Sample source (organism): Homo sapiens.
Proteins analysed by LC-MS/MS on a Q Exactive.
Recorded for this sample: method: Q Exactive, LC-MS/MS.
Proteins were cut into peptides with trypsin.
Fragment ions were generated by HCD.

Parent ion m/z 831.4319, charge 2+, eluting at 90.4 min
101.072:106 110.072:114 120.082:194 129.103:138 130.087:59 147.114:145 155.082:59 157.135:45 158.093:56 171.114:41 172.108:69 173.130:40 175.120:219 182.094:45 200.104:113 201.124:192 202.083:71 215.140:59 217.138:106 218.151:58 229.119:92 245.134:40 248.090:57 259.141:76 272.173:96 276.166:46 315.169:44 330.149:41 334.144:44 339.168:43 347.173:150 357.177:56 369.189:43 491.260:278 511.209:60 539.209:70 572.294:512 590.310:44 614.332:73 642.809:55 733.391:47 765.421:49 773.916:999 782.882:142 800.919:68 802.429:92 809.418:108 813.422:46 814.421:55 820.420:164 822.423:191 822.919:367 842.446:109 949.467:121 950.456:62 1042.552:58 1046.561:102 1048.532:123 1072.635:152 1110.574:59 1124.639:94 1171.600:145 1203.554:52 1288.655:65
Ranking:
1. DLQTRVESLESQTR (0.99)
Modified residues: none
Chemical formula: C67H116N22O27
Calculated mass: 1660.8380 Da
Error: +6.7 ppm
Matched intensity: 50%
Backbone bonds with an ion: 11 of 13
Protein: C-Jun-amino-terminal kinase-interacting protein 4 (SPAG9, O60271)
Residues whose order the peaks leave open: T4-R5, S11-Q12
Ion assignments: 101.072 is imm Q, 158.093 is y1-17, 175.120 is y1, 201.124 is a2, 229.119 is b2, 259.141 is y2-17, 276.166 is y2, 339.168 is b3-18, 357.177 is b3, 491.260 is y4, 614.332 is b5, 733.391 is y6, 773.916 is y13^2, 820.420 is y7, 822.423 is precursor-18^2, 822.919 is precursor-17^2, 842.446 is b7, 949.467 is y8, 1042.552 is b9, 1048.532 is y9, 1171.600 is b10, 1288.655 is y11-17